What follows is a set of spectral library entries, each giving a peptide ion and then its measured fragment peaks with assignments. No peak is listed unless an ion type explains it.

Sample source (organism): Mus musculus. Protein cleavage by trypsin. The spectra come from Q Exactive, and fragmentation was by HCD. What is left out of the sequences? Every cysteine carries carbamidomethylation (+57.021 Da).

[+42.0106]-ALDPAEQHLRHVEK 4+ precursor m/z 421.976
m/z 448.578, I 100, id y11 3+
m/z 623.837, I 71, id y10 2+
m/z 588.319, I 31, id y9 2+
m/z 147.113, I 25, id y1
m/z 129.103, I 25, id y1-H2O
m/z 130.087, I 19, id y1-NH3
m/z 391.234, I 16, id y6 2+
m/z 227.140, I 14, id b2
m/z 579.310, I 11, id y9-H2O 2+
m/z 258.143, I 9, id y2-H2O
m/z 276.156, I 8, id y2
m/z 523.796, I 8, id y8 2+
m/z 615.332, I 7, id y10-H2O 2+ iso1
m/z 459.768, I 7, id y7 2+
m/z 515.283, I 7, id y8-NH3 2+
m/z 614.831, I 6, id y10-H2O 2+
m/z 668.381, I 6, id y5
P(correct): 0.99